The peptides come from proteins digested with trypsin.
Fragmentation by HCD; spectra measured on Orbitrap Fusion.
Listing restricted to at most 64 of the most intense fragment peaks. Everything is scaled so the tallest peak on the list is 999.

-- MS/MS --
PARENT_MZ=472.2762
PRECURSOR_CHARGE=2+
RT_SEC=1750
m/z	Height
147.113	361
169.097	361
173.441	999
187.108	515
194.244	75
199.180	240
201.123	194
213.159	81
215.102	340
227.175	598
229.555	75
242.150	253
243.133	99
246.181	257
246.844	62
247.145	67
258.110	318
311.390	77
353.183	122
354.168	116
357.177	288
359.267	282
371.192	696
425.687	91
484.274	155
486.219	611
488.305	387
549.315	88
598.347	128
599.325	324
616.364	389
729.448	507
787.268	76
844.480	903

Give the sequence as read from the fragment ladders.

The precursor at m/z 472.2762 with charge 2+ has a neutral mass of 942.538 Da.

The y-ion series, read from the C-terminus, with a start of 19.018 (water plus a proton):
y1 147.113: +128.095 = K
y2 246.181: +99.068 = V
y3 359.267: +113.086 = L/I
y4 488.305: +129.038 = E
y5 616.364: +128.059 = Q
y6 729.448: +113.084 = L/I
y7 844.480: +115.032 = D
Delta (MH+ - last y): 99.07 = V

The match is the peptide VDIQELVK. Its calculated mass is 942.539 Da. Telling L from I takes more than these masses.

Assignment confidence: 99%
Assigned peaks:
y1: 147.113
a2: 187.108
internal LV: 213.159
b2: 215.102
internal IQ: 242.150
internal EL: 243.133
y2: 246.181
internal QE: 258.110
internal IQE-18: 353.183
internal DIQ: 357.177
y3: 359.267
internal IQE: 371.192
internal IQEL: 484.274
internal DIQE: 486.219
y4: 488.305
y5-18: 598.347
y5: 616.364
y6: 729.448
y7: 844.480